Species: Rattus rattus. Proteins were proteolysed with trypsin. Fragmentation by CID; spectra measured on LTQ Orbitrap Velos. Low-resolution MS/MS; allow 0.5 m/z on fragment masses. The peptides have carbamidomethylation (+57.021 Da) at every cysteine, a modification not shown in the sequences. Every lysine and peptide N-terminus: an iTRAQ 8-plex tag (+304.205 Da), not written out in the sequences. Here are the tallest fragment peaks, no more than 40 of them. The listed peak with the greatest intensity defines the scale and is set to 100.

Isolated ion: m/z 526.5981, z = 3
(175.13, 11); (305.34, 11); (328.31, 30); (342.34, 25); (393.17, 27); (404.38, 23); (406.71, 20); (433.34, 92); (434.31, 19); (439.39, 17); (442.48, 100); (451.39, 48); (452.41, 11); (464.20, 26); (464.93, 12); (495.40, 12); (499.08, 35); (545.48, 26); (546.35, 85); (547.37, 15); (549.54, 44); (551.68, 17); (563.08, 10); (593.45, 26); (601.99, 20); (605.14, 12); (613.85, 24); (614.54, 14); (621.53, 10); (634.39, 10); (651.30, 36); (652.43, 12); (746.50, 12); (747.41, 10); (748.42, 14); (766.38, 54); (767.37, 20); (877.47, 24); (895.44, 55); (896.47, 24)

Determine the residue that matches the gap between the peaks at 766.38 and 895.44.
Spacing 129.06 -> glutamate (E), residue mass 129.04.

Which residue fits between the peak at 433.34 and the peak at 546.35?
The spacing of 113.01 matches leucine or isoleucine (L/I), whose residue mass is 113.08.

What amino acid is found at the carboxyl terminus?
R (arginine).

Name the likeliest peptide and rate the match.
{"QLHEDEEFAR": "99%"}

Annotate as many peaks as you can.
y1+: 175.13
b3++: 342.34
y3+: 393.17
b4++: 406.71
b1+: 433.34
b1+ M+1: 434.31
y7-H2O++: 439.39
b5++: 464.20
b2+: 546.35
b2+ M+1: 547.37
b7++: 593.45
y5+: 651.30
y5+ M+1: 652.43
y6+: 766.38
y6+ M+1: 767.37
y7+: 895.44
y7+ M+1: 896.47

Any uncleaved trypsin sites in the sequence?
None were missed.

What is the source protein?
Replication factor C subunit 1 (Rfc1, A6JDF1, Rattus norvegicus), residues 218 to 227.